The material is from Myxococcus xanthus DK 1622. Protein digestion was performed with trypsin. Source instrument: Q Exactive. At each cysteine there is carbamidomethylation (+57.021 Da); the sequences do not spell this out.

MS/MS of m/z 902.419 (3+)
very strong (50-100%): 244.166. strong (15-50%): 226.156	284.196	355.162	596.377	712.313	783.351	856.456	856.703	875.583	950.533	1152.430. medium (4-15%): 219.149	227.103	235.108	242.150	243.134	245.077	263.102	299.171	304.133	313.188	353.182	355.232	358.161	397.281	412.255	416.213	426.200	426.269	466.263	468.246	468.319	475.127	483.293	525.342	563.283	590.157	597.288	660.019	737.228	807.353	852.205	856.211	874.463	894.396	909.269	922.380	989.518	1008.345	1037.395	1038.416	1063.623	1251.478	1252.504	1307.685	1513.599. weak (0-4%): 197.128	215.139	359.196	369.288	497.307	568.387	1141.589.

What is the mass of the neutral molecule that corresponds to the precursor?
Subtract 1.00728 from the m/z and multiply the result by 3: 2704.235 Da.

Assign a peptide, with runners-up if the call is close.
VALLQAPEQLEDFVDDDEDFGDPK (very high)

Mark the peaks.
[(244.166, "y2"), (359.196, "y3"), (416.213, "y4"), (563.283, "y5"), (807.353, "y7"), (922.380, "y8"), (1037.395, "y9"), (1152.430, "y10"), (1513.599, "y13"), (284.196, "b3"), (397.281, "b4"), (525.342, "b5"), (596.377, "b6"), (950.533, "b9"), (1063.623, "b10"), (1307.685, "b12"), (226.156, "y2-H2O"), (369.288, "a4"), (215.139, "int(LE-CO)"), (227.103, "int(PE)"), (235.108, "int(DF-CO)"), (242.150, "int(LQ)"), (243.134, "int(LE)"), (245.077, "int(ED)"), (263.102, "int(DF)"), (313.188, "int(LQA)"), (355.162, "int(PEQ)"), (355.232, "int(LLQ)"), (358.161, "int(LED)"), (426.200, "int(QAPE)"), (426.269, "int(ALLQ)"), (468.246, "int(PEQL)"), (597.288, "int(PEQLE)"), (712.313, "int(PEQLED)")]

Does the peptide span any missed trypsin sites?
None present.

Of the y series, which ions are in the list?
y2, y3, y4, y5, y7, y8, y9, y10 and y13.

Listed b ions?
b3, b4, b5, b6, b9, b10 and b12.

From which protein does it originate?
DUF1877 domain-containing protein (MXAN_1109, Q1DDA4), residues 16 to 39.